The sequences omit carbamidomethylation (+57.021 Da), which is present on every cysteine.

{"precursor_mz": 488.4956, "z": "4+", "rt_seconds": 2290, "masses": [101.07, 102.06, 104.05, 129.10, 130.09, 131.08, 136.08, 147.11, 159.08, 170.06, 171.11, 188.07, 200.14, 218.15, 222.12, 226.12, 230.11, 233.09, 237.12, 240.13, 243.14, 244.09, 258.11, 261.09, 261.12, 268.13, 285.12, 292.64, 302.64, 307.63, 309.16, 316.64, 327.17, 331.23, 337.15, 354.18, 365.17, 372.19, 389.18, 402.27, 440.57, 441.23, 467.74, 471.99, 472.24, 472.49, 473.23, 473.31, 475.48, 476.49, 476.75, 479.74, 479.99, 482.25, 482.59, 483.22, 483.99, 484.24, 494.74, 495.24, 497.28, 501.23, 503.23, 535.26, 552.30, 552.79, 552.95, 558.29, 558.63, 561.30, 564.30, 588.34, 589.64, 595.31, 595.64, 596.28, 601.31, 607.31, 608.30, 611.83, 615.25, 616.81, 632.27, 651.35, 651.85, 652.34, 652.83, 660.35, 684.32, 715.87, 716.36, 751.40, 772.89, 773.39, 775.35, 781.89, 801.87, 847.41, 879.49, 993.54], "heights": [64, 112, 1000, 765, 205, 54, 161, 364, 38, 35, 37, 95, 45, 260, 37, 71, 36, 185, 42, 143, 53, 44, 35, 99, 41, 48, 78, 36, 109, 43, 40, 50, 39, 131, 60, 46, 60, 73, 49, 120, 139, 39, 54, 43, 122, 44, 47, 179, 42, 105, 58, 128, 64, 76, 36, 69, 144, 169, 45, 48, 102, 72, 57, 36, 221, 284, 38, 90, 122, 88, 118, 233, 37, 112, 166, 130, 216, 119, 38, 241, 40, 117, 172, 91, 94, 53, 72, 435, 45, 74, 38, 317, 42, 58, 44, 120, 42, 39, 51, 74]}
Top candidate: MEKNEPTQNKYDAALAK, probability 99%
PTMs: none | Calculated monoisotopic mass: 1949.9517 Da | Mass error: +0.8 ppm | From protein: Deoxyribose-phosphate aldolase (deoC, A0A6N2WX37) | Organism: Bacteroides intestinalis | Measured neutral mass: 1949.953 Da | Order taken from the database: none
Peak identities:
104.05: immonium M
129.10: y1-H2O
660.35: y12(2+)
147.11: y1
751.40: y7
552.79: y10-NH3(2+)
218.15: y2
611.83: y11(2+)
588.34: y6
552.30: y10-H2O(2+)
130.09: y1-NH3
233.09: a2
473.31: y5
632.27: b5
484.24: precursor-NH3(4+)
136.08: immonium Y
483.99: precursor-H2O(4+)
440.57: y12(3+)
331.23: y3
781.89: y14(2+)
402.27: y4
607.31: y16(3+)
564.30: y15(3+)
102.06: immonium E
497.28: y9(2+)
261.09: b2
651.85: y12-H2O(2+) iso1
651.35: y12-H2O(2+)
561.30: y10(2+)
715.87: y13-H2O(2+)
993.54: y9
372.19: int(EKN)
501.23: int(EKNE)
101.07: immonium Q
365.17: b6(2+)
773.39: y14-NH3(2+)
503.23: b4
243.14: int(KN)
879.49: y8
316.64: b5(2+)
389.18: b3
354.18: int(EKN-H2O)
200.14: y2-H2O
244.09: int(NE)
775.35: b13(2+)
307.63: b5-H2O(2+)
772.89: y14-H2O(2+)
801.87: b14-H2O(2+)
309.16: int(PTQ-H2O)
615.25: b5-NH3
327.17: int(PTQ)
716.36: y13-NH3(2+)
230.11: int(TQ)
258.11: int(DAA)

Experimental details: Enzyme used for proteolysis: trypsin. Mass spectrometer Orbitrap Exploris 480, fragmentation HCD.